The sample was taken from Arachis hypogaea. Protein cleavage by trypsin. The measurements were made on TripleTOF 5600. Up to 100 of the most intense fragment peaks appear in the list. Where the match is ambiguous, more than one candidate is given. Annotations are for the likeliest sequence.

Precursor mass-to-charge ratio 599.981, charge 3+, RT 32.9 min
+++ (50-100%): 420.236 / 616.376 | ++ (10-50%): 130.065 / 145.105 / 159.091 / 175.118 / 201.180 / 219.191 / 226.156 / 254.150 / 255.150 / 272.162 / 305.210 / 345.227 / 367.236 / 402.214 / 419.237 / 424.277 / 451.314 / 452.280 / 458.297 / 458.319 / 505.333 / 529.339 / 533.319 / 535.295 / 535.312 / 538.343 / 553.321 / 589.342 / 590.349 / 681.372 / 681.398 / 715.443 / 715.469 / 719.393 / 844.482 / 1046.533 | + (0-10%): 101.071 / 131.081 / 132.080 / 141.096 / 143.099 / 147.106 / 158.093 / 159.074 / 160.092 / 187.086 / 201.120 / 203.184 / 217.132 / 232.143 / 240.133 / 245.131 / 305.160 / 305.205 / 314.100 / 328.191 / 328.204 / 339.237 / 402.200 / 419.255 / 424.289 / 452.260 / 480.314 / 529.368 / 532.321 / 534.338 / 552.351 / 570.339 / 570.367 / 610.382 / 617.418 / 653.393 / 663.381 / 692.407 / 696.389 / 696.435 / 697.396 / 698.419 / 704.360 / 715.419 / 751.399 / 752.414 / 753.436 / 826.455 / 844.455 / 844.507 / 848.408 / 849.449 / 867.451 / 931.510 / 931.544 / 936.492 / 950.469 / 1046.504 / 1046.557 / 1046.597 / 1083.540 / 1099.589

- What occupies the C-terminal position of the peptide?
  Arginine [R].

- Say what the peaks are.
  175.118 = y1; 232.143 = y2; 345.227 = y3; 529.339 = y5; 616.376 = y6; 715.443 = y7; 844.482 = y8; 931.510 = y9; 1046.557 = y10; 452.280 = b1; 553.321 = b2; 681.398 = b3; 752.414 = b4; 867.451 = b5; 1083.540 = b7; 158.093 = y1-NH3; 328.204 = y3-NH3; 698.419 = y7-NH3; 1099.589 = y11-H2O; 535.312 = b2-H2O; 663.381 = b3-H2O; 849.449 = b5-H2O; 936.492 = b6-H2O; 424.289 = a1; 653.393 = a3; 254.150 = int SAL-H2O; 272.162 = int SAL; 101.071 = imm(Q); 305.210 = tag ion

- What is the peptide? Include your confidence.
  [+304.2054]-FTQAN[+0.9840]SEVSALLGR
Probability correct: 0.98

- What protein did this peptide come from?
  ATP synthase subunit beta (Ahy_B09g099922, A0A444XW75), residues 352 to 365; the same sequence is also encoded elsewhere (other genes: 1).

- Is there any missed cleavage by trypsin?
  Missed cleavages: none.

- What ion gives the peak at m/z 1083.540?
  m/z 1083.540 = b7; the first 7 residues (FTQANSE), charge 1+.